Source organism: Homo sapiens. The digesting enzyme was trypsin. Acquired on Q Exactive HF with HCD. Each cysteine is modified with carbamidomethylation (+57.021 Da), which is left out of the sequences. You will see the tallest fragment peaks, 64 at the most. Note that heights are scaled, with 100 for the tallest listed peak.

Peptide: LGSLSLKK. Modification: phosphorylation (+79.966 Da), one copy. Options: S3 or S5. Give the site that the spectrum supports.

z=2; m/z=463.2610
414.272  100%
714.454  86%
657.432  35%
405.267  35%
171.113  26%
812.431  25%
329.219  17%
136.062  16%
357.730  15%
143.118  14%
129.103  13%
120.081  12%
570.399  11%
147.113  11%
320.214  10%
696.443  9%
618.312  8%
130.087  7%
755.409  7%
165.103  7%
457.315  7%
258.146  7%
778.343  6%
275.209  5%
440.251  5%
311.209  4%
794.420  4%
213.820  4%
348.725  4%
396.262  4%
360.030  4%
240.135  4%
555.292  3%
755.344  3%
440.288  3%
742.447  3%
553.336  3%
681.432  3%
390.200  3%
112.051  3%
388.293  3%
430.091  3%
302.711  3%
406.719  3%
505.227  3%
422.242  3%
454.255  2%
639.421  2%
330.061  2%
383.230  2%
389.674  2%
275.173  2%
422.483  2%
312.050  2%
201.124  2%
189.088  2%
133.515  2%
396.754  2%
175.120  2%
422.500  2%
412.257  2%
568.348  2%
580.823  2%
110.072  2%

site: S5 | peptide: LGSLS(+79.97)LKK. S5 fits b3 at 258.146 and y4 at 555.292; the alternative, S3, fails to.

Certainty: secure, 99%
Matched peaks: 147.113 (y1) | 275.209 (y2) | 388.293 (y3) | 555.292 (y4) | 755.409 (y6) | 812.431 (y7) | 406.719 (y7++) | 171.113 (b2) | 258.146 (b3) | 129.103 (y1-H2O) | 130.087 (y1-NH3) | 457.315 (y4-H3PO4) | 570.399 (y5-H3PO4) | 657.432 (y6-H3PO4) | 329.219 (y6-H3PO4++) | 714.454 (y7-H3PO4) | 794.420 (y7-H2O) | 357.730 (y7-H3PO4++) | 240.135 (b3-H2O) | 440.251 (b5-H3PO4) | 553.336 (b6-H3PO4) | 681.432 (b7-H3PO4) | 143.118 (a2) | 414.272 (precursor-H3PO4++) | 454.255 (precursor-H2O++) | 201.124 (internal SL)